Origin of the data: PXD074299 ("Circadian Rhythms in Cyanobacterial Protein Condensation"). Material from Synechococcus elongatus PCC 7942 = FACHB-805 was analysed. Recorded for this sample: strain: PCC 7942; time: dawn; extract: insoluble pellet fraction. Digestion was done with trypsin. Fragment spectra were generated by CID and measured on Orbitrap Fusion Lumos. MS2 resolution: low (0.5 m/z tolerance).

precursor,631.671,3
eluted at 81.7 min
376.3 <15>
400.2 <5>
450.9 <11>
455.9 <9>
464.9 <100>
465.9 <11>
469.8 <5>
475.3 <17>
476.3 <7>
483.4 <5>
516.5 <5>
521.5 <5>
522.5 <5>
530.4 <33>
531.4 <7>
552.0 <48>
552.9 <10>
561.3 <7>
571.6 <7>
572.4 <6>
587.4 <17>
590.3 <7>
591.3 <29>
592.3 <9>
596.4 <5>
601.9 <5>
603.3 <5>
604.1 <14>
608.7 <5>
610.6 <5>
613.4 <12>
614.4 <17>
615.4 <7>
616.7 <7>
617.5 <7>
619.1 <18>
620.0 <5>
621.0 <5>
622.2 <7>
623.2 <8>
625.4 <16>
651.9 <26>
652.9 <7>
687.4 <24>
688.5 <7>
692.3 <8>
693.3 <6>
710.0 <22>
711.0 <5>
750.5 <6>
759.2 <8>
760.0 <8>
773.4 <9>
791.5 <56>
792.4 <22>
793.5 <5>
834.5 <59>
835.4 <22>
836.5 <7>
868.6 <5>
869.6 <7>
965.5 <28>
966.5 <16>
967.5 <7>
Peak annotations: 376.3 -> y1 | 475.3 -> y2 | 590.3 -> y3 | 687.4 -> y4 | 834.5 -> y5 | 965.5 -> y6 | 483.4 -> y6(2+) | 552.0 -> y7(2+) | 651.9 -> y9(2+) | 591.3 -> b3 | 692.3 -> b4 | 791.5 -> b5 | 464.9 -> b6(2+) | 530.4 -> b7(2+) | 604.1 -> b8(2+) | 710.0 -> b10(2+) | 773.4 -> b5-18 | 455.9 -> b6-18(2+) | 759.2 -> y11(2+) or b11(2+) | 592.3 -> b3 isotope | 688.5 -> y4 isotope | 792.4 -> b5 isotope | 835.4 -> y5 isotope | 966.5 -> y6 isotope
Peptide call: (tmt)-FVDTVHMFD(-h2o)DVK(tmt)
ID confidence: toss-up, 60%
Other candidates: (tmt)-FVDTVHMFDD(-h2o)VK(tmt), long shot, 30%
The doubt is over which residue is modified.
From protein: D-fructose 1,6-bisphosphatase class 2/sedoheptulose 1,7-bisphosphatase (Synpcc7942_0505, Q31QY2)
Location: 329-340
Precursor neutral mass: 1891.991 Da